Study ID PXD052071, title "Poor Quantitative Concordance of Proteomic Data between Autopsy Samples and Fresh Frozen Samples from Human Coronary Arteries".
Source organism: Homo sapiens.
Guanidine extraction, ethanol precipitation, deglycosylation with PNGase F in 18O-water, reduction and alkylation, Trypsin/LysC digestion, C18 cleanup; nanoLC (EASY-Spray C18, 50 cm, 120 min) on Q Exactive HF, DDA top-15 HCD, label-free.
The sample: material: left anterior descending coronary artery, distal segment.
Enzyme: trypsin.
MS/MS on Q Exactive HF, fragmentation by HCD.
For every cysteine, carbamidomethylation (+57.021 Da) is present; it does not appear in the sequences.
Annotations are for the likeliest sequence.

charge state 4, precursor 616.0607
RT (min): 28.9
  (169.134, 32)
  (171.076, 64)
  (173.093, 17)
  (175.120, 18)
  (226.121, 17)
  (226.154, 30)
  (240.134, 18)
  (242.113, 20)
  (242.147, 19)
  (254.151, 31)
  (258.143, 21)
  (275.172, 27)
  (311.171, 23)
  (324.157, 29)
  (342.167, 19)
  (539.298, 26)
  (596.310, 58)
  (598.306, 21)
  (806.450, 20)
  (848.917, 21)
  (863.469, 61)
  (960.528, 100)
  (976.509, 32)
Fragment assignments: {"y1": 175.12, "y5": 539.30, "y6": 596.31, "y8": 806.45, "y9": 863.47, "y10": 960.53, "b3": 254.15, "b4": 311.17, "a3": 226.15, "internal-P[Oxidation]G": 171.08, "internal-GPS": 242.11}
Sequence: GPVGPSGPP[Oxidation]GKDGTSGHPGPIGPP[Oxidation]GPR (0.30)